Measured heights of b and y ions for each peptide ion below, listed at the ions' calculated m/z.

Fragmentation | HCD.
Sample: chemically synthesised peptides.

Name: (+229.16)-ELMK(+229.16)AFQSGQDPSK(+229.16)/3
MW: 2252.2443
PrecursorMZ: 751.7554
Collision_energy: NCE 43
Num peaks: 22
280.68 1 y(3)^2
359.21 40 b(1)
376.28 36 y(1)
463.31 17 y(2)
472.30 27 b(2)
480.80 14 b(4)^2
516.32 12 b(5)^2
560.36 100 y(3)
589.85 9 b(6)^2
603.34 16 b(3)
653.88 8 b(7)^2
675.39 6 y(4)
697.40 3 b(8)^2
725.91 3 b(9)^2
789.94 2 b(10)^2
847.45 5 b(11)^2
860.47 3 y(6)
947.50 4 y(7)
960.60 5 b(4)
1031.63 3 b(5)
1178.70 1 b(6)
1222.63 2 y(9)

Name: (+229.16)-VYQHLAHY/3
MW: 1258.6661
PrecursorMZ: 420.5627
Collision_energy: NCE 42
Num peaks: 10
182.08 12 y(1)
319.14 28 y(2)
329.24 100 b(1)
379.21 12 b(4)^2
390.18 7 y(3)
492.30 54 b(2)
503.26 2 y(4)
620.36 64 b(3)
757.42 9 b(4)
870.50 1 b(5)

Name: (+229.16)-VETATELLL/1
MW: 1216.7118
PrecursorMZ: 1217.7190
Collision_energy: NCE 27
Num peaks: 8
329.24 10 b(1)
458.28 14 b(2)
559.33 13 b(3)
630.37 24 b(4)
731.41 19 b(5)
860.46 61 b(6)
973.54 97 b(7)
1086.62 100 b(8)

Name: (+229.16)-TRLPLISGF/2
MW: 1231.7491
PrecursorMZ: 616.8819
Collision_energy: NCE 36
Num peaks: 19
166.09 100 y(1)
223.11 63 y(2)
310.14 31 y(3)
349.23 12 b(4)^2
405.77 85 b(5)^2
423.22 4 y(4)
462.32 74 b(6)^2
487.32 29 b(2)
505.83 68 b(7)^2
534.34 54 b(8)^2
600.40 13 b(3)
633.36 16 y(6)
697.46 9 b(4)
746.44 7 y(7)
810.54 88 b(5)
902.55 13 y(8)
923.62 51 b(6)
1010.66 12 b(7)
1067.68 21 b(8)

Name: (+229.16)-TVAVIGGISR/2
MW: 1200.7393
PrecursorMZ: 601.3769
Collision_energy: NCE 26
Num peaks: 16
175.12 87 y(1)
262.15 7 y(2)
331.22 88 b(1)
430.29 64 b(2)
432.26 9 y(4)
489.28 39 y(5)
501.32 55 b(3)
600.39 88 b(4)
701.43 50 y(7)
713.48 83 b(5)
770.50 26 b(6)
772.47 100 y(8)
827.52 88 b(7)
871.54 99 y(9)
940.60 57 b(8)
1027.63 64 b(9)

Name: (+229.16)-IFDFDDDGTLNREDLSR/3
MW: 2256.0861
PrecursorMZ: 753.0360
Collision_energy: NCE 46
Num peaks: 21
175.12 91 y(1)
262.15 18 y(2)
343.25 57 b(1)
375.24 86 y(3)
388.21 2 y(6)^2
490.26 17 y(4)
490.32 21 b(2)
501.77 2 y(8)^2
552.29 1 y(9)^2
580.80 24 y(10)^2
605.35 100 b(3)
619.30 17 y(5)
638.32 5 y(11)^2
695.83 3 y(12)^2
752.42 10 b(4)
826.88 1 y(14)^2
867.45 15 b(5)
884.39 3 y(15)^2
982.47 8 b(6)
1097.50 5 b(7)
1154.52 3 b(8)

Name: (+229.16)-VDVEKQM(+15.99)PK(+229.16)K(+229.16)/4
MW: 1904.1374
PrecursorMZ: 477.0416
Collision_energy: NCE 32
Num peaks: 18
277.53 3 y(3)^3
326.55 3 y(4)^3
329.24 2 b(1)
367.27 3 y(2)^2
369.23 6 y(5)^3
376.28 24 y(1)
411.93 8 y(6)^3
415.80 100 y(3)^2
444.27 29 b(2)
464.77 15 b(6)^2
487.97 15 y(8)^3
489.31 35 y(4)^2
538.29 6 b(7)^2
543.33 21 b(3)
553.34 32 y(5)^2
617.39 8 y(6)^2
672.38 39 b(4)
800.47 20 b(5)

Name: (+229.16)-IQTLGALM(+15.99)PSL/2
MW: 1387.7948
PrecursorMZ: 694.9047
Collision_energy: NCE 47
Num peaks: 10
132.10 8 y(1)
219.13 30 y(2)
316.19 29 y(3)
343.25 44 b(1)
471.31 45 b(2)
572.36 60 b(3)
685.44 25 b(4)
742.47 100 b(5)
813.50 68 b(6)
926.59 8 b(7)

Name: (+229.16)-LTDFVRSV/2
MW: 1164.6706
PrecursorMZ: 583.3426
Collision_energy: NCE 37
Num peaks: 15
118.09 4 y(1)
205.12 19 y(2)
343.25 27 b(1)
361.22 5 y(3)
361.70 1 y(6)^2
444.30 7 b(2)
460.29 4 y(4)
481.29 34 b(6)^2
524.80 9 b(7)^2
559.33 100 b(3)
607.36 67 y(5)
706.40 53 b(4)
722.38 6 y(6)
805.47 20 b(5)
823.43 18 y(7)